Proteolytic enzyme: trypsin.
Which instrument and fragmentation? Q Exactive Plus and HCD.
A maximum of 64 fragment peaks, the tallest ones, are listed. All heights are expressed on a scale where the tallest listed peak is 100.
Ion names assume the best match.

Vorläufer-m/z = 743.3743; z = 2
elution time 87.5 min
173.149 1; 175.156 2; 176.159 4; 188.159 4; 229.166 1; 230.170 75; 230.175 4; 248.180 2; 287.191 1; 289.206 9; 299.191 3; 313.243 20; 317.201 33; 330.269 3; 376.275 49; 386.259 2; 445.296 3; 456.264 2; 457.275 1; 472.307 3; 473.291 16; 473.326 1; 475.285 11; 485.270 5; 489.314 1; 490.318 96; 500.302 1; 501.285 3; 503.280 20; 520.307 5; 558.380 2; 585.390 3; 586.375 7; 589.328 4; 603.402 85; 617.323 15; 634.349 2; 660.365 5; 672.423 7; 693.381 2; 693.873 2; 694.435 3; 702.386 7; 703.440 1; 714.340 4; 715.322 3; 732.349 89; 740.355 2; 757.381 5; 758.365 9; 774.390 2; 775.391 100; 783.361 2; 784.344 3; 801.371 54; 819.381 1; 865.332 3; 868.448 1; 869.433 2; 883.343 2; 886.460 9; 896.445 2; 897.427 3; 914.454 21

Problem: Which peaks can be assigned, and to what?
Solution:
* 230.170 = tag ion
* 289.206 = a1
* 317.201 = b1
* 376.275 = y1
* 472.307 = y2-H2O
* 473.291 = y2-NH3
* 475.285 = a2
* 485.270 = b2-H2O
* 490.318 = y2
* 503.280 = b2
* 585.390 = y3-H2O
* 586.375 = y3-NH3
* 589.328 = a3
* 603.402 = y3
* 617.323 = b3
* 714.340 = b4-H2O
* 715.322 = b4-NH3
* 732.349 = b4
* 865.332 = b5-H2O
* 883.343 = b5

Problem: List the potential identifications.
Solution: [TMT6plex]-SWNDC[Trioxidation]LNK[TMT6plex]
Confidence: fairly high
Alternatives: none close